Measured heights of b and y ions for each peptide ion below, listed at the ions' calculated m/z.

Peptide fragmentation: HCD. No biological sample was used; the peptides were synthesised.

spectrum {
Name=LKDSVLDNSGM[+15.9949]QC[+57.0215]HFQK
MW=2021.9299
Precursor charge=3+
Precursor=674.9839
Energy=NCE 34
M/Z	intensity	Annotation
147.113	100	y1
242.186	55	b2
275.171	46	y2
357.213	37	b3
422.240	47	y3
526.226	18	y8++
543.314	22	b5
559.299	51	y4
569.742	19	y9++
626.763	13	y10++
684.277	34	y11++
719.329	48	y5
740.819	38	y12++
771.425	14	b7
847.388	32	y6
891.383	34	y15++
994.423	14	y7
1051.445	31	y8
1138.477	29	y9
1252.520	27	y10
}

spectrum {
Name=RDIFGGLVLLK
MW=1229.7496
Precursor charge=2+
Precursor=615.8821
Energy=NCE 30
M/Z	intensity	Annotation
147.113	46	y1
260.197	46	y2
272.135	4	b2
373.281	23	y3
380.211	10	b7++
429.745	21	b8++
472.349	4	y4
486.287	8	b9++
646.331	11	b6
699.476	2	y7
759.415	49	b7
846.545	1	y8
858.483	100	b8
959.629	3	y9
971.567	91	b9
1074.656	1	y10
1084.651	39	b10
}

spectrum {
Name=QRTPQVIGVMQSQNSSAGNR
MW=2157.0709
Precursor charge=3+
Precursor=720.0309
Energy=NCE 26
M/Z	intensity	Annotation
175.119	5	y1
285.167	3	b2
306.167	9	b5++
346.183	26	y3
355.701	21	b6++
386.215	11	b3
412.243	15	b7++
417.220	14	y4
440.754	59	b8++
460.713	8	y9++
490.288	61	b9++
504.252	26	y5
524.742	17	y10++
555.808	20	b10++
590.262	23	y11++
591.284	38	y6
611.326	23	b5
619.837	15	b11++
663.353	17	b12++
668.307	11	y13++
705.327	62	y7
710.394	58	b6
724.849	9	y14++
727.383	9	b13++
784.404	14	b14++
823.478	44	b7
827.920	6	b15++
833.386	48	y8
871.436	3	b16++
880.500	47	b8
906.955	3	b17++
920.418	100	y9
979.568	55	b9
1048.477	65	y10
1110.609	26	b10
1179.517	41	y11
1238.667	8	b11
1278.586	3	y12
1335.607	27	y13
}

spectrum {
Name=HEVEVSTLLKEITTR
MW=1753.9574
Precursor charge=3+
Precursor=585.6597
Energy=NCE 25
M/Z	intensity	Annotation
175.119	2	y1
267.109	33	b2
366.177	5	b3
374.222	16	y6++
377.214	5	y3
430.764	9	y7++
448.230	5	b8++
490.298	12	y4
495.220	5	b4
537.830	5	y9++
581.346	7	y10++
594.288	5	b5
619.341	44	y5
630.880	9	y11++
633.340	16	b11++
681.320	2	b6
689.882	2	b12++
695.401	21	y12++
744.935	100	y13++
747.436	33	y6
782.368	9	b7
809.457	70	y14++
860.520	12	y7
895.452	16	b8
973.604	2	y8
1008.536	16	b9
}

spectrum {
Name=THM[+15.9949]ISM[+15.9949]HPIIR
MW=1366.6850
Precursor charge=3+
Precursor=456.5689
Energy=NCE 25
M/Z	intensity	Annotation
175.119	5	y1
239.114	34	b2
249.674	26	y4++
288.203	3	y2
318.203	3	y5++
386.149	4	b3
391.721	2	y6++
401.287	4	y3
435.237	100	y7++
435.683	10	b7++
491.779	10	y8++
498.340	53	y4
499.233	3	b4
540.752	2	b9++
565.296	25	y9++
586.265	2	b5
633.826	1	y10++
635.399	6	y5
733.301	4	b6
782.434	1	y6
869.466	4	y7
870.360	2	b7
}

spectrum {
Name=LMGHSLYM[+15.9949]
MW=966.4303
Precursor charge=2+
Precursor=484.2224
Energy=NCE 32
M/Z	intensity	Annotation
166.053	100	y1
245.132	3	b2
302.153	1	b3
329.117	20	y2
439.212	4	b4
442.201	2	y3
526.244	17	b5
529.233	4	y4
639.328	14	b6
666.292	2	y5
723.313	14	y6
802.392	8	b7
854.354	12	y7
}